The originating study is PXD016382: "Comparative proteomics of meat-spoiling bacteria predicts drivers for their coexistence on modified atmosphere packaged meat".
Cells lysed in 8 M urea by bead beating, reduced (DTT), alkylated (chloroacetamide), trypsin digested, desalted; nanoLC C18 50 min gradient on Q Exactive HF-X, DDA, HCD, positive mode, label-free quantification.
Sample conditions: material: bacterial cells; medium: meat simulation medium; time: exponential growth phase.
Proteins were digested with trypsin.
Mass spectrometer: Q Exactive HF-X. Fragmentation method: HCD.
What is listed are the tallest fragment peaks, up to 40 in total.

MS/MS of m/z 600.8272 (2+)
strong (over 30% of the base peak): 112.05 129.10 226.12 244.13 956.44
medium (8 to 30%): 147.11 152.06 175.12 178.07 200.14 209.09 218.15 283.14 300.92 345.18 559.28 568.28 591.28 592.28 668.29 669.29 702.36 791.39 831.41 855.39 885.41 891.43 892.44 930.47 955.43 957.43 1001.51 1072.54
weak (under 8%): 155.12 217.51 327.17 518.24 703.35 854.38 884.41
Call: KAAVEAINNDR (0.99)
Mods: none | Calculated mass: 1199.6258 Da | Explained intensity: 17% | Backbone bonds with an ion: 7 of 10 | Measured neutral mass: 1199.640 Da
Assigned peaks:
mz,ion
1001.51,y(9)+
200.14,b(2)+
831.41,y(7)+
1072.54,y(10)+
175.12,y(1)+
702.36,y(6)+
930.47,y(8)+
518.24,y(4)+